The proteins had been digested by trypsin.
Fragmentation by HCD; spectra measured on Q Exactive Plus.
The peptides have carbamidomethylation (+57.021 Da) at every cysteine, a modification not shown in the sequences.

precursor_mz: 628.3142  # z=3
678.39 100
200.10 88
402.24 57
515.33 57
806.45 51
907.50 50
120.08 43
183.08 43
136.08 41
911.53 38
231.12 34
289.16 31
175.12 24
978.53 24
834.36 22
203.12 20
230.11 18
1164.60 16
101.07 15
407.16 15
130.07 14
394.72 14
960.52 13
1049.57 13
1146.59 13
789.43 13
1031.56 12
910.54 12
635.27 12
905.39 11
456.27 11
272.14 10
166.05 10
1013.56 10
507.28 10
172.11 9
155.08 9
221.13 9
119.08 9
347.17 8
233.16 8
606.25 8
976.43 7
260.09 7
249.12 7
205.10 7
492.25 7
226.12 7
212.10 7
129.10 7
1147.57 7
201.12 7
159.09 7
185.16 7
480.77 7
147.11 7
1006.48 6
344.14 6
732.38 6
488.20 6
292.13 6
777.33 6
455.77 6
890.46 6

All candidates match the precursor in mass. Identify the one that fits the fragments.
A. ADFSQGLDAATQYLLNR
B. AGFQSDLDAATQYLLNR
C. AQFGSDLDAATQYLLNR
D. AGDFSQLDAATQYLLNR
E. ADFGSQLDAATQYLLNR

Pick C, AQFGSDLDAATQYLLNR. Series b and y, matched ions: 14 for A, 14 for B, 16 for C, 14 for D and 14 for E.

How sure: very high
Annotation: {"101.07": "Q immonium", "120.08": "F immonium", "136.08": "Y immonium", "172.11": "a2", "175.12": "y1", "183.08": "b2-NH3", "200.10": "b2", "205.10": "internal FG", "212.10": "internal TQ-H2O", "230.11": "internal TQ", "260.09": "internal GSD", "272.14": "y2-NH3", "289.16": "y2", "292.13": "internal QY", "344.14": "internal DLD", "347.17": "b3", "402.24": "y3", "407.16": "internal FGSD", "480.77": "y8-H2O++", "515.33": "y4", "606.25": "b6", "678.39": "y5", "789.43": "y6-NH3", "806.45": "y6", "834.36": "b8", "905.39": "b9", "907.50": "y7", "960.52": "y8-H2O", "976.43": "b10", "978.53": "y8", "1031.56": "y9-H2O", "1049.57": "y9", "1146.59": "y10-H2O", "1147.57": "y10-NH3", "1164.60": "y10"}